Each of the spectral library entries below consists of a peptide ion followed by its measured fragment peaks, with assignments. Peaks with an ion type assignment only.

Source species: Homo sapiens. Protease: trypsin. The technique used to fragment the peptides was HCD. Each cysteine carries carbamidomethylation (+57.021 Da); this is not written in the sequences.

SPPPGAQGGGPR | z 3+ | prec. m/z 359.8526
129.066=97 [int. GA]
136.590=44 [y2^2]
155.081=104 [int. PG]
157.097=270 [a2]
175.119=199 [y1]
185.092=105 [b2]
193.611=66 [y4^2]
195.113=96 [int. PP]
226.118=97 [int. PGA]
252.135=161 [int. PPG]
255.146=158 [y2-17]
264.135=143 [b3-18]
272.171=171 [y2]
282.145=81 [b3]
312.166=141 [y3-17]
323.171=171 [int. PPGA]
329.192=220 [y3]
386.214=308 [y4]
398.705=119 [y9^2]
418.209=79 [b5-18]
426.210=113 [y5-17]
436.219=413 [b5]
443.236=999 [y5]
447.236=77 [y10^2]
489.246=146 [b6-18]
507.256=131 [b6]
554.269=393 [y6-17]
571.293=66 [y6]
699.356=89 [y8]
Chance of being right: 0.99